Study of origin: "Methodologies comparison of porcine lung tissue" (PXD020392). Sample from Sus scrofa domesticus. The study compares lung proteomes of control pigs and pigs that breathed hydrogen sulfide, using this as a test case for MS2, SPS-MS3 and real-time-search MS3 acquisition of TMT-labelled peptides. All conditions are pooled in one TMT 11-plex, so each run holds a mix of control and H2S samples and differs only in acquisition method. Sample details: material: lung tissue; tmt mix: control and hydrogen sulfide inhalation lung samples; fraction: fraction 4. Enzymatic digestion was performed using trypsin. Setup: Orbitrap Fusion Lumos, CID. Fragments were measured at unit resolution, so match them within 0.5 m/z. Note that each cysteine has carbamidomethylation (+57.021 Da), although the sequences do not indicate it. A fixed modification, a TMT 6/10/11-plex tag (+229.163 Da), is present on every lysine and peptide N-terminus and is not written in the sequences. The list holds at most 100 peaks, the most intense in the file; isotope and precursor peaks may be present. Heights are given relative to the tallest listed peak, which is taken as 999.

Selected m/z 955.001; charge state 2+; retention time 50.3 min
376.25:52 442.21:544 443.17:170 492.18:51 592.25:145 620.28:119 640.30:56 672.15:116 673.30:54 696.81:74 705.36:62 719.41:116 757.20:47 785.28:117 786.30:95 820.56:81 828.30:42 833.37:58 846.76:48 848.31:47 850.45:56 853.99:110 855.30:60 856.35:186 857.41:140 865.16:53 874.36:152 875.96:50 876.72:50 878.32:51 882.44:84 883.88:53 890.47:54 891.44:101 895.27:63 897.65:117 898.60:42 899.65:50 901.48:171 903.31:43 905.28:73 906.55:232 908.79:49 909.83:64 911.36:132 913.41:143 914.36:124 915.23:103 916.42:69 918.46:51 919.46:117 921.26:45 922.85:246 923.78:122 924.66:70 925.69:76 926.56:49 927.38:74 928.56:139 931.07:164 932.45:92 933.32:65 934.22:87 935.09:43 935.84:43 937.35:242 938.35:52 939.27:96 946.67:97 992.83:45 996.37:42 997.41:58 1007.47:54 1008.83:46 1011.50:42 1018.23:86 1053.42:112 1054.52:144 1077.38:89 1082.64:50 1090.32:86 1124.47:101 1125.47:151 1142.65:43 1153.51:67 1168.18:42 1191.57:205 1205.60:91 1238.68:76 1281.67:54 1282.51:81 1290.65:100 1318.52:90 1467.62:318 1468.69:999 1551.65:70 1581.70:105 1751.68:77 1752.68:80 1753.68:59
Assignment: EGGAQLAGPAAEADPLGR (0.99)
Modifications: only the fixed ones | Chemical formula: C78[13C]4H134N23[15N]O28 | Monoisotopic mass: 1907.9904 Da | Order not shown by the fragments: E1-Q5, P9-A10, A13-D14, P15-R18
Marked peaks: 442.21 is y4; 443.17 is y4 isotope; 672.15 is b5; 673.30 is b5 isotope; 757.20 is y7; 785.28 is b6; 828.30 is y8; 856.35 is b7; 882.44 is y9-NH3; 913.41 is b8; 996.37 is y10; 1053.42 is y11; 1124.47 is y12; 1281.67 is b12; 1467.62 is b14